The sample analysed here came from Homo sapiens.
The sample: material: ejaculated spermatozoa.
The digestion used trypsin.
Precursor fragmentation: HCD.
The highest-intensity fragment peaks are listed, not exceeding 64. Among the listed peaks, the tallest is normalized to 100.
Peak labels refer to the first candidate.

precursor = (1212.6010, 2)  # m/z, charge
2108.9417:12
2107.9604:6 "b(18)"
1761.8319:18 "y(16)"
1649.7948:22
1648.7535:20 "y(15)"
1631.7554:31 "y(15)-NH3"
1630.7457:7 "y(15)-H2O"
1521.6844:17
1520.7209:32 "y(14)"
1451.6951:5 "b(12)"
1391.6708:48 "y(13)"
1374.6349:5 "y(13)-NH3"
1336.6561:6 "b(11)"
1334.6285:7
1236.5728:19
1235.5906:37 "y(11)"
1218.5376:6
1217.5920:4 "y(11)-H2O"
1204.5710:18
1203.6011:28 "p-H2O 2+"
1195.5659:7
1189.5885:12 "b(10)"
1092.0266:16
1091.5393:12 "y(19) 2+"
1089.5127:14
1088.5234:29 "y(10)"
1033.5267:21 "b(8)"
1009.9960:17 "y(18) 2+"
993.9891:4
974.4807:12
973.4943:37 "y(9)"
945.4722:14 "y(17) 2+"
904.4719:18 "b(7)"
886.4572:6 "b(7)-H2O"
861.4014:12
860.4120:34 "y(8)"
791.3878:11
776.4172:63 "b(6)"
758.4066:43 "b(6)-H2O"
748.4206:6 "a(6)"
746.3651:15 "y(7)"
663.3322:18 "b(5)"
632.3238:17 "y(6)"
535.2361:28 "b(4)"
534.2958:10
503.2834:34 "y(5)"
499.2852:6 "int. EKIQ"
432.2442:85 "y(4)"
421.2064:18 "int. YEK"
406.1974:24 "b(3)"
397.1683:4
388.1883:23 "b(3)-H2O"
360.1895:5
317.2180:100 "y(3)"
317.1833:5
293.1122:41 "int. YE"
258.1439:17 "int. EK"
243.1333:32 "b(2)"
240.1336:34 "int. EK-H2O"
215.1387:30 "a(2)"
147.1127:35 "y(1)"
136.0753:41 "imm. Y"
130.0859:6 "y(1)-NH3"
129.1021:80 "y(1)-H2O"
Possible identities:
- EIYEKIQEGVFDINNEAN(deam)GIK | 0.99
PTMs: deamidation on N18 | Formula: C107H166N26O38 | Error: +0.7 ppm | Share of listed intensity explained: 86% | Precursor neutral mass: 2423.187 Da | Residues the ladder does not order: E1-I2, G9-V10, G19-I20